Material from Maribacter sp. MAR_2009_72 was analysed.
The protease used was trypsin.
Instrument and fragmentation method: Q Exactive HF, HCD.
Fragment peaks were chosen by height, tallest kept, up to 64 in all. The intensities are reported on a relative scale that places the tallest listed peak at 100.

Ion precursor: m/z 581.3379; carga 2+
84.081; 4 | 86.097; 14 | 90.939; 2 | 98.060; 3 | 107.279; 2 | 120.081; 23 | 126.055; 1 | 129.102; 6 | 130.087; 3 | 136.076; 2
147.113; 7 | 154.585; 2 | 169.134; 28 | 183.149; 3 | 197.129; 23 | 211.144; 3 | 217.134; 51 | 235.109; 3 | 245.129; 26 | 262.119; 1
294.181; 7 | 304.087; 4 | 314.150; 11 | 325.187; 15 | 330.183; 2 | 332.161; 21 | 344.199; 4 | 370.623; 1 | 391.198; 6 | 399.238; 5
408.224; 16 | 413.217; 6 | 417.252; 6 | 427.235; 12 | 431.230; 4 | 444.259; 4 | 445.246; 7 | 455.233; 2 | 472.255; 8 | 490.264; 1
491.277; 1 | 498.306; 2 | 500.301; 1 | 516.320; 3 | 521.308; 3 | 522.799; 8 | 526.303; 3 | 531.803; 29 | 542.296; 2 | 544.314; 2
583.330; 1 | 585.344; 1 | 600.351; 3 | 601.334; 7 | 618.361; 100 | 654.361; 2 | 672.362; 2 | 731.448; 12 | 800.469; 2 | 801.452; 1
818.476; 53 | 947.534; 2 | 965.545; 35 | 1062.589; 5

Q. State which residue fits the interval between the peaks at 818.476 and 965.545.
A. Taking the difference yields 147.069, in agreement with phenylalanine (F), residue mass 147.068.

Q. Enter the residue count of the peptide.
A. Number of residues: 10.

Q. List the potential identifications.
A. VPFSIPINFK
Confidence: secure, 99%

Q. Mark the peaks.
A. immonium K-NH3 = 84.081; immonium L/I = 86.097; immonium F = 120.081; y1-H2O = 129.102; y1-NH3 = 130.087; y1 = 147.113; a2 = 169.134; int(IP-CO) = 183.149; b2 = 197.129; int(IP) = 211.144; int(PF-CO) = 217.134; int(FS) = 235.109; int(PF) = 245.129; int(NF) = 262.119; y2 = 294.181; int(PFS-H2O) = 314.150; int(PIN) = 325.187; int(PFS) = 332.161; b3 = 344.199; y3-NH3 = 391.198; y3 = 408.224; b4-H2O = 413.217; b4 = 431.230; int(PFSI) = 445.246; int(PINF) = 472.255; a5 = 516.320; y4 = 521.308; y9-H2O(2+) = 522.799; b5-H2O = 526.303; y9(2+) = 531.803; int(PFSIP) = 542.296; b5 = 544.314; y5-NH3 = 601.334; y5 = 618.361; y6 = 731.448; y7-H2O = 800.469; y7-NH3 = 801.452; y7 = 818.476; y8-H2O = 947.534; y8 = 965.545